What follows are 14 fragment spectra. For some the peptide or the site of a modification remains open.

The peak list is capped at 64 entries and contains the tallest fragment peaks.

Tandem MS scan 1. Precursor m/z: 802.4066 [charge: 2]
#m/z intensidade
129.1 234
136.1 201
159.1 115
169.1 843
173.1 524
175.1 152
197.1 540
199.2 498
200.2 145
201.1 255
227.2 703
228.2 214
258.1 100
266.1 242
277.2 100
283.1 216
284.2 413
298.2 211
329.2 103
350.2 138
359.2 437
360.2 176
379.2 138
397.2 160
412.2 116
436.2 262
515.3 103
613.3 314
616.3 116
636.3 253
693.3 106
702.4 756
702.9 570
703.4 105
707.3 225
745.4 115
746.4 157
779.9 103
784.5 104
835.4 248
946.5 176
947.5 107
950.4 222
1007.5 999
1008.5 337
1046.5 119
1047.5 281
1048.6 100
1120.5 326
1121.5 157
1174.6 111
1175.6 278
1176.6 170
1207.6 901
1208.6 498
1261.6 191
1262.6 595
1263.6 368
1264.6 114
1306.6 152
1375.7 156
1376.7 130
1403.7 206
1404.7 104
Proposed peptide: unknown
Observed mass: 1602.799 Da

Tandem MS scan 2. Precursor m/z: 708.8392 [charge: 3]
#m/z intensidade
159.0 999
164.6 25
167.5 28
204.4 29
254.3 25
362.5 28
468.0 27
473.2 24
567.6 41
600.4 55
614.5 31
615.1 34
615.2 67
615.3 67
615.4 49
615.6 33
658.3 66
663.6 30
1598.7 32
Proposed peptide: unassigned
Observed mass: 2123.496 Da

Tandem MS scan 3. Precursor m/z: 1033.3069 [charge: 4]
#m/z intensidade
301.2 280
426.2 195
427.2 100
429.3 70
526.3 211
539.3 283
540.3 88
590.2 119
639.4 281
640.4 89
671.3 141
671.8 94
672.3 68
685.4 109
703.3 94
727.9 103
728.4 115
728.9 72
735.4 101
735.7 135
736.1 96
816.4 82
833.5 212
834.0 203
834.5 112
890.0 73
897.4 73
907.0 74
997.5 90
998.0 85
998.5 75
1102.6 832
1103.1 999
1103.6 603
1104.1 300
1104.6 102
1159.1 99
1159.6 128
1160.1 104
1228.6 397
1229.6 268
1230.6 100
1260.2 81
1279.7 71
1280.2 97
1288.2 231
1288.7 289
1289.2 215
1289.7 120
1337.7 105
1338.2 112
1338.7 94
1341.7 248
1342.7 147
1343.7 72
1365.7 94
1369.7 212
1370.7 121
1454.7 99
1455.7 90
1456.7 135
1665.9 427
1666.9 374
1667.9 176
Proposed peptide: no peptide assigned
Observed mass: 4129.198 Da

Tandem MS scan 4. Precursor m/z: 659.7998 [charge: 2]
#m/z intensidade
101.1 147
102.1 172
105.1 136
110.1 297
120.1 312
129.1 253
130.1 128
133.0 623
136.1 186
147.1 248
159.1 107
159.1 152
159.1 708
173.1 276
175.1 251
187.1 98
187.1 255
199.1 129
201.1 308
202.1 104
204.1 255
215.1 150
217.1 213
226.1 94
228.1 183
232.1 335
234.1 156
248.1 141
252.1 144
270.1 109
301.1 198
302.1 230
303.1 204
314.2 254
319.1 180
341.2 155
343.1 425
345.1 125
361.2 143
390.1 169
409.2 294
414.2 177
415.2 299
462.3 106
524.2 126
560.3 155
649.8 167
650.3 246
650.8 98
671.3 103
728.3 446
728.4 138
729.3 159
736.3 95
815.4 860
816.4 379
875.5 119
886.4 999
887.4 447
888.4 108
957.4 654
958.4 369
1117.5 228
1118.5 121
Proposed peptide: no confident match
Observed mass: 1317.585 Da

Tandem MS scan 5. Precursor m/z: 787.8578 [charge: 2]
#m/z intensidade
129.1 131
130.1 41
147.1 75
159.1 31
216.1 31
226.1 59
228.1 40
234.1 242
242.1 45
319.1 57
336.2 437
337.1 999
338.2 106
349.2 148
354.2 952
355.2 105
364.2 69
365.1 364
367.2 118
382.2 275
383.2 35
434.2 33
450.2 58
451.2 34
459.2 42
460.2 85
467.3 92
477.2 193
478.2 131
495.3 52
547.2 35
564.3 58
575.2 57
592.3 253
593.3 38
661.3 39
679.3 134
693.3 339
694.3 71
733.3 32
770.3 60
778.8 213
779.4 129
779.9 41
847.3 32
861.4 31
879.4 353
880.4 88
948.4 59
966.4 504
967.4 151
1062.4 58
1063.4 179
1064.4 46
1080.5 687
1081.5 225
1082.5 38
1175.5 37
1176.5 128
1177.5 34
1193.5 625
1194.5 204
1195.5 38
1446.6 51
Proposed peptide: [Acetyl]-S[Phospho]TALQSHHRSNSK (firm, 98%)
Observed mass: 1573.701 Da
Assignments: y1-H2O = 129.1, y1 = 147.1, y2-H2O = 216.1, y2 = 234.1, a3 = 354.2, b3-H2O = 364.2, y6²⁺ = 365.1, b3 = 382.2, b3+i = 383.2, a4 = 467.3, b4-H2O = 477.2, b4 = 495.3, b6-NH3 = 693.3, b6-NH3+i = 694.3, prec-H2O²⁺ = 778.8, b8-H2O = 966.4, y9-H2O = 1062.4, y9-NH3 = 1063.4, y9-NH3+i = 1064.4, y9 = 1080.5, y9+i = 1081.5, y10-H2O = 1175.5, y10-NH3 = 1176.5, y10-NH3+i = 1177.5, y10 = 1193.5, y10+i = 1194.5

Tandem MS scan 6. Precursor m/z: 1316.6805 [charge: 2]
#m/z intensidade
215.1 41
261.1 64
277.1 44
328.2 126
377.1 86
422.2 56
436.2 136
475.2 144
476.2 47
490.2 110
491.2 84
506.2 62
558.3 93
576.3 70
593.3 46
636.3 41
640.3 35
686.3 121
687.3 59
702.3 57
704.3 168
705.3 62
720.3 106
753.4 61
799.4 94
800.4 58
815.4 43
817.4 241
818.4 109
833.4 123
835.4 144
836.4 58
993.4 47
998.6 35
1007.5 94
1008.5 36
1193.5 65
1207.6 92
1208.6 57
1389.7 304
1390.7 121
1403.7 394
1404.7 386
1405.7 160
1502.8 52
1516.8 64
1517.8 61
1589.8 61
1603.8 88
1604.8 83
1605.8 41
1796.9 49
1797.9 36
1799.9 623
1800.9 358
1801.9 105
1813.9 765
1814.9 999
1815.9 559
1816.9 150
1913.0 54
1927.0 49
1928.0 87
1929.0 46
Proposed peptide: unassigned
Observed mass: 2631.346 Da

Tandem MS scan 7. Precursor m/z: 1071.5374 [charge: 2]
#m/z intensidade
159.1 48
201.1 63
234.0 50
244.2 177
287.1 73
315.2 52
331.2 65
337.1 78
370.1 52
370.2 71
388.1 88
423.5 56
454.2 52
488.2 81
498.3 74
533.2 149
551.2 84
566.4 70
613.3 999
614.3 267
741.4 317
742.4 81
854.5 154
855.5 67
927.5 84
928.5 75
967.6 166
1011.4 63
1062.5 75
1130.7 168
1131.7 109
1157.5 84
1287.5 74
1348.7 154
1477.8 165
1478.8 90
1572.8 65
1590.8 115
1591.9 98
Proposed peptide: not identified
Observed mass: 2141.060 Da

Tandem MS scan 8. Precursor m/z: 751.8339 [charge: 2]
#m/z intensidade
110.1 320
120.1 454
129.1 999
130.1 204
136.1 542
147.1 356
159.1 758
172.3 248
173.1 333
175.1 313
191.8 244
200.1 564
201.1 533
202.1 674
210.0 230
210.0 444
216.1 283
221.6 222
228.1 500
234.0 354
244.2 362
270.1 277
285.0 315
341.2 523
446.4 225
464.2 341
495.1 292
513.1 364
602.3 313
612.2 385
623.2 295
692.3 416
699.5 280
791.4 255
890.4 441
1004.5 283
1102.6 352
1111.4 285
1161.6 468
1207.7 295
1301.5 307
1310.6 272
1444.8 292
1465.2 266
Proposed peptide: GAAKANVT[Phospho]FHT[Phospho]PK at M+1 (firm, 99%)
Observed mass: 1501.653 Da (M+1 peak)
Assignments: Imm-H = 110.1, Imm-F = 120.1, b2 = 129.1, y1 = 147.1, b3 = 200.1, y2 = 244.2, y7-H3PO4²⁺ = 446.4, y4-H3PO4 = 464.2, y7²⁺ or b6-H2O = 495.1, b6 = 513.1, b7 = 612.2, y5-NH3 = 692.3, y6 = 890.4, y12 = 1444.8

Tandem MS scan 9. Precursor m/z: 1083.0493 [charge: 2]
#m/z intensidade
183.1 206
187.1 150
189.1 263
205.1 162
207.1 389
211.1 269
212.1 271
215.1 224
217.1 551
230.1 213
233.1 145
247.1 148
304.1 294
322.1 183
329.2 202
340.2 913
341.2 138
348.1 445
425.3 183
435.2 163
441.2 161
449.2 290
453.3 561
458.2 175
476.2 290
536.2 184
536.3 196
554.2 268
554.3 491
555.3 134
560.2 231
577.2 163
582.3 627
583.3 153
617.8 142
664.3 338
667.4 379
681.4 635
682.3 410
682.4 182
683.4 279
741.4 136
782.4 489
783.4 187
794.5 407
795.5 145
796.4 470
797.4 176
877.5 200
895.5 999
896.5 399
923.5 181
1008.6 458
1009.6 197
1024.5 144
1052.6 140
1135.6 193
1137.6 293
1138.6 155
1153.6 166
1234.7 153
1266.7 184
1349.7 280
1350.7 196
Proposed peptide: unassigned
Observed mass: 2164.084 Da

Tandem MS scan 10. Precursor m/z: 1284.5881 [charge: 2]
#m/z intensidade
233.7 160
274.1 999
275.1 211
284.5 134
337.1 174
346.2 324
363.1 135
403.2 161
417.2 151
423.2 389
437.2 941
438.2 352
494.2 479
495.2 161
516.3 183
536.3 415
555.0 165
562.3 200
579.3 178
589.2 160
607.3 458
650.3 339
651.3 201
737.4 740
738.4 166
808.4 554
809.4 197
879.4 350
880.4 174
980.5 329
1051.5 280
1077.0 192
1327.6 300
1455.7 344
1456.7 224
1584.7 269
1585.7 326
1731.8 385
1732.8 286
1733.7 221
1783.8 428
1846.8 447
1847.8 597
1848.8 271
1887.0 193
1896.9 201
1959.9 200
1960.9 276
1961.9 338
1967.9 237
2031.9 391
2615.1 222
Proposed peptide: unidentified
Observed mass: 2567.162 Da

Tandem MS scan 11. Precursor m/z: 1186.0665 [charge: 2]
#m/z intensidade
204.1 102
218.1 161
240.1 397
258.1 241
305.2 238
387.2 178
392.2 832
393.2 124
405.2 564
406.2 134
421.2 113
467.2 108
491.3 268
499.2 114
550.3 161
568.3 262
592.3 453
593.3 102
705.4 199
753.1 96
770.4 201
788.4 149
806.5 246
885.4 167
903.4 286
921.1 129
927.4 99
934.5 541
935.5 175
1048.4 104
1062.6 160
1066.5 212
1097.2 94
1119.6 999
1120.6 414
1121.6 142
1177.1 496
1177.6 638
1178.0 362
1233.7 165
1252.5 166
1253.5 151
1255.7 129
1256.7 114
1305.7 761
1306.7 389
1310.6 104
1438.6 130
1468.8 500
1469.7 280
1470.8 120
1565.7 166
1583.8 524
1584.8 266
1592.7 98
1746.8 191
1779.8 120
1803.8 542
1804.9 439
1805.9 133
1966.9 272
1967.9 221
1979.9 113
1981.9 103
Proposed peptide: unidentified
Observed mass: 2370.118 Da

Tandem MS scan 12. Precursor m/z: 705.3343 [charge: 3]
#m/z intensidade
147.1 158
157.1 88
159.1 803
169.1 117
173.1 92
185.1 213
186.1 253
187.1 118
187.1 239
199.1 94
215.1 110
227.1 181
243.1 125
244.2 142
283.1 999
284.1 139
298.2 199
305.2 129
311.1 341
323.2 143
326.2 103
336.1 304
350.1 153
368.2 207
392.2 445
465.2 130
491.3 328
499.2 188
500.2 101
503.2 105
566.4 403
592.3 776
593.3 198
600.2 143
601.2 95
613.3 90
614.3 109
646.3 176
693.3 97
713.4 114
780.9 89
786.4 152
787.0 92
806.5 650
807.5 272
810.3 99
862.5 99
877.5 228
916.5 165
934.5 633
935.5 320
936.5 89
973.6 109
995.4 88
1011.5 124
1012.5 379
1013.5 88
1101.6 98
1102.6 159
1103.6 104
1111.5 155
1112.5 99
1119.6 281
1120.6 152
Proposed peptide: not identified
Observed mass: 2112.981 Da

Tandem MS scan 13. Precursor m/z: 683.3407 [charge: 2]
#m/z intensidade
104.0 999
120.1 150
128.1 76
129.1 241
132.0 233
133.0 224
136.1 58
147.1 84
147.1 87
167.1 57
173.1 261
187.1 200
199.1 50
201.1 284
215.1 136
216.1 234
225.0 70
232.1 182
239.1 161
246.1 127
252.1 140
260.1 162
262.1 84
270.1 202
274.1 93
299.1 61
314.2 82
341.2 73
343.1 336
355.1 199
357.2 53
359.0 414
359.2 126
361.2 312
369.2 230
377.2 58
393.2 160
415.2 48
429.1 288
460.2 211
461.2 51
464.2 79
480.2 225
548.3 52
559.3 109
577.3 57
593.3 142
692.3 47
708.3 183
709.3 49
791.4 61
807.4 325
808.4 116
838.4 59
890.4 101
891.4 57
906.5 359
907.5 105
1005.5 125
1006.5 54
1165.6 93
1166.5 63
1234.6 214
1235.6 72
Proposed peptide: no confident match
Observed mass: 1364.667 Da

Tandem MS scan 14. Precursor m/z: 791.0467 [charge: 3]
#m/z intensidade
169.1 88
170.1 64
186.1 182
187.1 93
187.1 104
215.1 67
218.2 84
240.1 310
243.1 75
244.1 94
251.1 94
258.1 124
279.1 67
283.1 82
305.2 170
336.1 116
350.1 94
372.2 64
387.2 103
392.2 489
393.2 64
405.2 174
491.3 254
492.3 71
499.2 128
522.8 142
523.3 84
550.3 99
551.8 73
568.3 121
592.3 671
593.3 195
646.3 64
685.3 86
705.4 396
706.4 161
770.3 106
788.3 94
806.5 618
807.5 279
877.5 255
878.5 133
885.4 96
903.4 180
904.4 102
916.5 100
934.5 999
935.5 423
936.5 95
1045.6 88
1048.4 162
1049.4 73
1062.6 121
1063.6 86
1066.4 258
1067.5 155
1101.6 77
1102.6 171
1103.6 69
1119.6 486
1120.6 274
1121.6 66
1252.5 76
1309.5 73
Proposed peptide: no reliable match
Observed mass: 2370.118 Da

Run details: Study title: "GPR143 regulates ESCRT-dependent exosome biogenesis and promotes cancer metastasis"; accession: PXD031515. The sample comes from Homo sapiens. For these measurements the instrument was Q Exactive. MS2 resolution: low (0.5 m/z tolerance).